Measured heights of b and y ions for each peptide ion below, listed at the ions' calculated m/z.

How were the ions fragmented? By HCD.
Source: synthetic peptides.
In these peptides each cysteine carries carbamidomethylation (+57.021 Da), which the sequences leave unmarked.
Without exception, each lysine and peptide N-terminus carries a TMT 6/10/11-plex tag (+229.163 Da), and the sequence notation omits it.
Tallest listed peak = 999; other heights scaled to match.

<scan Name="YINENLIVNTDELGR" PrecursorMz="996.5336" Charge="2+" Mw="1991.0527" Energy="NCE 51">
<moz>175.119 232.140 345.224 393.234 474.267 506.318 589.294 620.361 690.342 749.403 804.385 863.446 976.530</moz>
<relInt>500 150 250 999 240 330 40 340 20 330 10 330 40</relInt>
<ion>"y1" "y2" "y3" "b1" "y4" "b2" "y5" "b3" "y6" "b4" "y7" "b5" "b6"</ion>
</scan>

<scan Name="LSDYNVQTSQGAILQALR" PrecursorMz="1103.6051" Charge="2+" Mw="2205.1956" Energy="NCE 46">
<moz>175.119 288.203 343.254 359.240 430.286 487.299 545.313 600.383 708.377 713.467 784.504 822.419 841.525 921.488 969.584 1049.547 1056.616 1157.664</moz>
<relInt>430 60 360 70 190 50 999 60 210 30 30 529 50 140 30 60 50 20</relInt>
<ion>"y1" "y2" "b1" "y3" "b2" "y4" "b3" "y5" "b4" "y6" "y7" "b5" "y8" "b6" "y9" "b7" "y10" "y11"</ion>
</scan>

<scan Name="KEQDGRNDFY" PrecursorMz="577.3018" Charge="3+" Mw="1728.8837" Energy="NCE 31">
<moz>182.081 294.218 329.150 358.739 422.768 480.282 508.792 701.378 771.342 774.912 886.369 1014.428 1143.470</moz>
<relInt>179 77 51 205 103 999 103 154 538 51 77 103 51</relInt>
<ion>"y1" "b1++" "y2" "b2++" "b3++" "b4++" "b5++" "b8++" "y6" "b9++" "y7" "y8" "y9"</ion>
</scan>

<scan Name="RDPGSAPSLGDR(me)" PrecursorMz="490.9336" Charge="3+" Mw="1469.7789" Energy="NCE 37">
<moz>189.135 193.639 251.153 299.679 304.162 328.190 329.680 361.183 365.198 371.706 386.271 407.224 455.751 474.267 499.267 501.298 555.809 561.299 584.320 641.833 655.372 658.352 729.389 742.405 813.442 816.421 873.442 970.495 997.526</moz>
<relInt>599 100 999 20 20 80 390 150 20 230 20 180 70 170 190 120 60 440 110 310 10 729 80 60 90 50 30 320 10</relInt>
<ion>"y1" "b1++" "b2++" "b3++" "y2" "b4++" "y6++" "y3" "y7++" "b5++" "b1" "b6++" "b7++" "y4" "b8++" "b2" "b9++" "y5" "b10++" "b11++" "b4" "y6" "y7" "b5" "b6" "y8" "y9" "y10" "b8"</ion>
</scan>